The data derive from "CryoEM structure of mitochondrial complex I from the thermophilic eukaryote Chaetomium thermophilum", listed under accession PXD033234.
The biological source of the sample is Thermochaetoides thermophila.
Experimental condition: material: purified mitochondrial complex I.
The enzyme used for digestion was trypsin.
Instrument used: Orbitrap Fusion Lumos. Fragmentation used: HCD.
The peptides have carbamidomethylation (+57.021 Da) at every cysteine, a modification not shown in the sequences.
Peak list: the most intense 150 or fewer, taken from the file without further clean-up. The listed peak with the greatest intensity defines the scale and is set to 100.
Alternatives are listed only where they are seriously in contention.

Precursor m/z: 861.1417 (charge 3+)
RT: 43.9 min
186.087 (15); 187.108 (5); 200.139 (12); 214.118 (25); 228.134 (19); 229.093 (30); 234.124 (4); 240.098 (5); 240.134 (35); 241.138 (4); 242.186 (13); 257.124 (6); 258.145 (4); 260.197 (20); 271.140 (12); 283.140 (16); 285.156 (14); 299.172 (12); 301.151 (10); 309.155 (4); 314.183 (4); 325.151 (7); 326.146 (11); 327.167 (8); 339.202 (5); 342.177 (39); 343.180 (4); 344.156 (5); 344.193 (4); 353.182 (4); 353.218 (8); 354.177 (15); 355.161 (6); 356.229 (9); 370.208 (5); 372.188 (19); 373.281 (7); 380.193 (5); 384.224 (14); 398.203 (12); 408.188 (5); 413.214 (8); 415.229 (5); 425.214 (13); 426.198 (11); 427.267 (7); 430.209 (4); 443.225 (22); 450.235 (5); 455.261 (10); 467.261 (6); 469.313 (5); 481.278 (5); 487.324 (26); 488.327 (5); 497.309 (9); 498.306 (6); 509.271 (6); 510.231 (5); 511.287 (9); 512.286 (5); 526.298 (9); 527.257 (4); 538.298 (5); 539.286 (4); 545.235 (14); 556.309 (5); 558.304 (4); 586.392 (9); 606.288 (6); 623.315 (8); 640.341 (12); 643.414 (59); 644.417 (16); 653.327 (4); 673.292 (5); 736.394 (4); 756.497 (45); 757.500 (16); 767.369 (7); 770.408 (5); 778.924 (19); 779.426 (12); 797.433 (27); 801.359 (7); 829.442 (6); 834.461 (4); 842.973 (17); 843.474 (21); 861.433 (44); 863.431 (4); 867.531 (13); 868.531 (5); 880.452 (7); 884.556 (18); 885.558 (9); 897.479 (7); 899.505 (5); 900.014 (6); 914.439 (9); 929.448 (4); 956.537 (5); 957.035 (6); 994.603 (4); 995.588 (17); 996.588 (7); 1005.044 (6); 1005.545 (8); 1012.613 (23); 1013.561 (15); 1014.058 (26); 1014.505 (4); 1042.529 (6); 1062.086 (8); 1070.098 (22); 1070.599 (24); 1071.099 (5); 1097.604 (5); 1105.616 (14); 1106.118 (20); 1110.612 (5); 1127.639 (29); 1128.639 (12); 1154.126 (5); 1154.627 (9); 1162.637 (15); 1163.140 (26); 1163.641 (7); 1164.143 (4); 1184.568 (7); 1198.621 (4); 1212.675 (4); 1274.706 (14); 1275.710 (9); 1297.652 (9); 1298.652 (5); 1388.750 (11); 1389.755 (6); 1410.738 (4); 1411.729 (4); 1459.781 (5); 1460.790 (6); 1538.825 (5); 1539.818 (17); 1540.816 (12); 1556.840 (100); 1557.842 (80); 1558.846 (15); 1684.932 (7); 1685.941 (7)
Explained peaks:
y2 +IK	260.20
y3 +I	373.28
y4 +N	487.32
y5 +V	586.39
y6 +G	643.41
y7 +L	756.50
y8 +Q	884.56
y9 +Q	1012.61
y10 +D	1127.64
y11 +F	1274.71
y12 +N	1388.75
y13 +A	1459.78
y14 +P	1556.84
y14²⁺	778.92
y15 +K	1684.93
y15²⁺	842.97
y17²⁺ +NL	956.54
y18²⁺ +N	1013.56
y19²⁺ +L	1070.10
y20²⁺ +A	1105.62
y21²⁺ +N	1162.64
b3 +ASV	258.15
b4 +N	372.19
b5 +A	443.23
b6 +L	556.31
b9 +NNL	897.48
y2-H2O	242.19
y4-H2O	469.31
y8-NH3	867.53
y9-NH3	995.59
y10-NH3	1110.61
y14-H2O	1538.83
y14-NH3	1539.82
y14-NH3²⁺	770.41
y15-NH3²⁺	834.46
y18-NH3²⁺	1005.04
y21-NH3²⁺	1154.13
b3-H2O	240.13
b4-H2O	354.18
b4-NH3	355.16
b5-H2O	425.21
b5-NH3	426.20
b6-H2O	538.30
b6-NH3	539.29
b7-NH3	653.33
b8-NH3	767.37
b9-NH3	880.45
a4	344.19
a5	415.23
internal NA	186.09
internal SV	187.11
internal LN-CO	200.14
internal VN	214.12
internal LN	228.13
internal NN	229.09
internal QQ	257.12
internal GVN	271.14
internal PAN	283.14
internal VNA	285.16
internal NAL	299.17
internal SVN	301.15
internal LNN	342.18
internal NLK	356.23
internal QQL	370.21
internal LGVN	384.22
internal NALN	413.21
internal PANF	430.21
internal LNNL	455.26
internal PANFD	545.24
internal PANFDQ	673.29
b3-H2O isotope	241.14
internal LNN isotope	343.18
y4 isotope	488.33
y6 isotope	644.42
y7 isotope	757.50
y14²⁺ isotope	779.43
y15²⁺ isotope	843.47
y8-NH3 isotope	868.53
y8 isotope	885.56
y17²⁺ isotope	957.04
y9-NH3 isotope	996.59
y18-NH3²⁺ isotope	1005.55
y18²⁺ isotope	1014.06
y19²⁺ isotope	1070.60
y19²⁺ 2nd isotope	1071.10
y20²⁺ isotope	1106.12
y10 isotope	1128.64
y21-NH3²⁺ isotope	1154.63
y21²⁺ isotope	1163.14
y21²⁺ 2nd isotope	1163.64
y21²⁺ 3rd isotope	1164.14
y11 isotope	1275.71
y12 isotope	1389.76
y13 isotope	1460.79
y14-NH3 isotope	1540.82
y14 isotope	1557.84
y14 2nd isotope	1558.85
y15 isotope	1685.94
Leading candidate: ASVNALNNLKPANFDQQLGVNIIK
ID confidence: 0.99
Modified residues: none; Formula: C114H189N33O35; Monoisotopic mass: 2580.4024 Da; Explained intensity: 79%; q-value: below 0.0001; Residues the ladder does not order: A1-V3, N8-L9, I23-K24